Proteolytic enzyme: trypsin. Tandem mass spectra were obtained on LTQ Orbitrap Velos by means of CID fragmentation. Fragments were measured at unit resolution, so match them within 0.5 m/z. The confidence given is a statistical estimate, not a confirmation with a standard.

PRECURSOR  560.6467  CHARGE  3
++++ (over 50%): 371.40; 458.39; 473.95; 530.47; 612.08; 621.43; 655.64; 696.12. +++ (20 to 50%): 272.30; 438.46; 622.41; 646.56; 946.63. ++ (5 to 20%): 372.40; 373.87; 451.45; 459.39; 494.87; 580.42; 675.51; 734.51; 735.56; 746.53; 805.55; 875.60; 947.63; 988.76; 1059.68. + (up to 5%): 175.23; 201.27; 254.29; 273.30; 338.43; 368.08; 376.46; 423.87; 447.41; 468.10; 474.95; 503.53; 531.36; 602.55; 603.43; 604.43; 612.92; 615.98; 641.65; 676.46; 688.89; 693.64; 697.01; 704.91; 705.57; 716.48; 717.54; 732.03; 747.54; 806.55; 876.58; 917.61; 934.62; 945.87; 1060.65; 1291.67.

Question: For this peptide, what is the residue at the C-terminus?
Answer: Arginine (R).

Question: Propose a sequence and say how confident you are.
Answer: [iTRAQ8plex]-AADIAEALYSVPR, probability 99%

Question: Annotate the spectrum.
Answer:
175.23 → y1
272.30 → y2
371.40 → y3
372.40 → y3+i
373.87 → b5²⁺
438.46 → b6²⁺
447.41 → b2
458.39 → y4
459.39 → y4+i
473.95 → b7²⁺
530.47 → b8²⁺
612.08 → b9²⁺
621.43 → y5
622.41 → y5+i
646.56 → b10-H2O²⁺
655.64 → b10²⁺
675.51 → b4
676.46 → b4+i
696.12 → b11-H2O²⁺
704.91 → b11²⁺
734.51 → y6
735.56 → y6+i
746.53 → b5
747.54 → b5+i
805.55 → y7
806.55 → y7+i
875.60 → b6
876.58 → b6+i
934.62 → y8
946.63 → b7
947.63 → b7+i
1059.68 → b8
1060.65 → b8+i

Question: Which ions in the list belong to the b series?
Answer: b2, b4, b5, b6, b7, b8, b9, b10 and b11.

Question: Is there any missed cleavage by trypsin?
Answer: No missed sites.